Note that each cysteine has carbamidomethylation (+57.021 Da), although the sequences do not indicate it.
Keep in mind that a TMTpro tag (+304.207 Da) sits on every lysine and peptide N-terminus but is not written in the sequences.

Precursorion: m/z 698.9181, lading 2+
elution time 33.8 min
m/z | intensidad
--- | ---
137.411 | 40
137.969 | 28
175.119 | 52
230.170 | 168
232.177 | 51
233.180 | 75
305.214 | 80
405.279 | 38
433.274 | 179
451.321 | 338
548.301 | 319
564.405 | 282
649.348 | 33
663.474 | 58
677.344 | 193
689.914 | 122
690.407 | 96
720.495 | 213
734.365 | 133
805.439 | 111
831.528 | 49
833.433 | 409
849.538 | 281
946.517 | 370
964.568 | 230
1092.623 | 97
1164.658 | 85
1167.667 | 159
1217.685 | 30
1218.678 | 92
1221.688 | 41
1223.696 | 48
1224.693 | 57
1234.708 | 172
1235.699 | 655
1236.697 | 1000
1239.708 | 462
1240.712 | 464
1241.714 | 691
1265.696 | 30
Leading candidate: QDEGVLK 0.99
PTMs: only the fixed ones; Formula: C49[13C]14H107N11[15N]4O19; Precursor error: -0.2 ppm; Share of listed intensity explained: 44%; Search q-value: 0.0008; Protein: Peptidyl-prolyl cis-trans isomerase FKBP4 (Fkbp4, P30416); Organism: Mus musculus; Order taken from the database: none
Interpreted peaks: 451.321 = y1, 564.405 = y2, 663.474 = y3, 720.495 = y4, 849.538 = y5, 964.568 = y6, 433.274 = b1, 548.301 = b2, 677.344 = b3, 734.365 = b4, 833.433 = b5, 946.517 = b6, 831.528 = y5-H2O, 405.279 = a1, 649.348 = a3, 805.439 = a5, 689.914 = p-H2O(2+), 690.407 = p-NH3(2+), 305.214 = whole tag

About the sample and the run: Source species: Mus musculus. Digestion was done with trypsin. Fragmentation type: HCD.